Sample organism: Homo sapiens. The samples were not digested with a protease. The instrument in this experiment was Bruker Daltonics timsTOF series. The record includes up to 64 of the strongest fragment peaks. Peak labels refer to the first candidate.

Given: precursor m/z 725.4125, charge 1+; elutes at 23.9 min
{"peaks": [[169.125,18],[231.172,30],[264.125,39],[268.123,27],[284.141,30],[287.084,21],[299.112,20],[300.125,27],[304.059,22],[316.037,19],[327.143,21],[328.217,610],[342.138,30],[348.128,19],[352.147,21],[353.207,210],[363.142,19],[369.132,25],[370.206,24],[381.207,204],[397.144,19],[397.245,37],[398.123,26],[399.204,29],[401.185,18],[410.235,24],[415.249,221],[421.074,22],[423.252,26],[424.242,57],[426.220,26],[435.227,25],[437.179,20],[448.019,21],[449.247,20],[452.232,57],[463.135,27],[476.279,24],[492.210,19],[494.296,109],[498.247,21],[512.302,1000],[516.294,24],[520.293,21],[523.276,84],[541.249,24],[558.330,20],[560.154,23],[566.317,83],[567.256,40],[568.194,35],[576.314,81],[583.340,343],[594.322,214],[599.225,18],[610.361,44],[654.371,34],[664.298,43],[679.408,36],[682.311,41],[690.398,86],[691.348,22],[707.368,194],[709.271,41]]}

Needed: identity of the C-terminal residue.
L/I = leucine or isoleucine.

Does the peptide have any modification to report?
No modifications to list.

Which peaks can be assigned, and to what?
512.302 is y5 | 328.217 is y3 | 583.340 is y6 | 415.249 is y4 | 594.322 is b7 | 381.207 is internal-PSPV | 494.296 is y5-18 | 566.317 is a7 | 576.314 is b7-18 | 397.245 is y4-18 | 654.371 is y7 | 231.172 is y2

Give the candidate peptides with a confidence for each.
* AAAPSPVL	confident, 99%

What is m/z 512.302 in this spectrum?
Ion: y5. m/z: 512.302. Corresponds to the last 5 residues (PSPVL), charge 1+.